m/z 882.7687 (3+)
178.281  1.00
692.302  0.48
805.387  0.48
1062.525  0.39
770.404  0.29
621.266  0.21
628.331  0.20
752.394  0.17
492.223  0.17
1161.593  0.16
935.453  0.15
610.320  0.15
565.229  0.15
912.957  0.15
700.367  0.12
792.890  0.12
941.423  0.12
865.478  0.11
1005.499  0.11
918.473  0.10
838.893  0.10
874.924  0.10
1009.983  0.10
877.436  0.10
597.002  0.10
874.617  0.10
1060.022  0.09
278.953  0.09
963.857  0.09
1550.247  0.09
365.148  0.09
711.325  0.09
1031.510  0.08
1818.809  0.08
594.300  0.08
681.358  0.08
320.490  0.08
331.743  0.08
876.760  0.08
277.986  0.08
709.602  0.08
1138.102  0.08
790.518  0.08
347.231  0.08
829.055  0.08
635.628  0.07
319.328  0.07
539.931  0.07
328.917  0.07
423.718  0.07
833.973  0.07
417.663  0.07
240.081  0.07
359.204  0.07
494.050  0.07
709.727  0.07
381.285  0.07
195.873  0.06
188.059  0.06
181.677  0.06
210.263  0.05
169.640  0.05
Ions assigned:
y7+ 805.387
y10+ 1062.525
b8+ 770.404
b6+ 628.331
b8-H2O+ 752.394
y11+ 1161.593
b6-H2O+ 610.320
b9-H2O+ 865.478
y9+ 1005.499
y8+ 918.473
y16++ 838.893
y20++ 1009.983
b7-H2O+ 681.358
parent-H2O+++ 876.760
Rank 1: ESIAQVAAISAADEEVGSLVAEAMER [0.90]
Molecular formula: C110H184N30O43S; Backbone bonds with an ion: 8 of 25; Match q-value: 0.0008; Precursor neutral mass: 2645.284 Da

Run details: Organism(s): Bacillus subtilis subsp. subtilis str. 168. Proteins were proteolysed with trypsin. Measured on Orbitrap Fusion Lumos.